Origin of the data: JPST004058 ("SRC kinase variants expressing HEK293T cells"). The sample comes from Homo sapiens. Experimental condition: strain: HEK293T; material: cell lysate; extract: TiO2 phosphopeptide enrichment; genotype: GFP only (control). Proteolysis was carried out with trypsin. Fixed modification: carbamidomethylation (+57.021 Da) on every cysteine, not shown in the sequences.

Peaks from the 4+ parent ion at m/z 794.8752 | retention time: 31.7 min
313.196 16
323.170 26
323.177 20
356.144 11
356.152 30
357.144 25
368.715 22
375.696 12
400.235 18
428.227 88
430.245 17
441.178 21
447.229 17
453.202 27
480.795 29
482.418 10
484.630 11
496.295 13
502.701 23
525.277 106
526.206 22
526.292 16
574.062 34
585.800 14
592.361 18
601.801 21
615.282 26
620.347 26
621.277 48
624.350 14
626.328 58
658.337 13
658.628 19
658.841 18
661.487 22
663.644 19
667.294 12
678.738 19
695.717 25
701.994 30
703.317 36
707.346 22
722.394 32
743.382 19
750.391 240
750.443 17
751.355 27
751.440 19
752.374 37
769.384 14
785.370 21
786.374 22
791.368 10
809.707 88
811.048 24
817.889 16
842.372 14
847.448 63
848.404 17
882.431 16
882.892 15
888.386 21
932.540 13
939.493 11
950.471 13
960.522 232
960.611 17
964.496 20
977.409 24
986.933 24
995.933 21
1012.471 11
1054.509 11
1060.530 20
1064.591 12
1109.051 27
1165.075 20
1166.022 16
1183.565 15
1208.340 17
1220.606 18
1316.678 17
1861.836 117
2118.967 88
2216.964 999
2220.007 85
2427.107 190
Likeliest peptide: RVGDPPQPLPEEPMEVQGAERAS(+79.97)PEPQR, 90%
Modifications: phosphorylation on S23
From protein: Large proline-rich protein BAG6 (BAG6, P46379)
Position in protein: 942-969
Order not fixed by the main ion series: R1-G3, P6-Q7, P10-E11, M14-V16, G18-S23, P24-E25, P26-R28
Ions assigned: 313.196 is b3, 323.170 is PPQ internal, 356.144 is PEE internal, 375.696 is b7^2, 400.235 is y3, 428.227 is b4, 453.202 is PEEP internal, 525.277 is b5, 621.277 is y16^3, 626.328 is y5, 658.337 is b12^2, 658.841 is b12^2 iso1, 703.317 is y12^2, 722.394 is a7, 750.391 is b7, 809.707 is y21^3, 847.448 is b8, 882.431 is y16-H3PO4^2, 882.892 is y15^2, 950.471 is b17^2, 960.522 is b9, 986.933 is y17-H2O^2, 995.933 is y17^2, 1165.075 is y21-H3PO4^2, 1861.836 is y16, 2118.967 is y19-H3PO4, 2216.964 is y19, 2427.107 is y21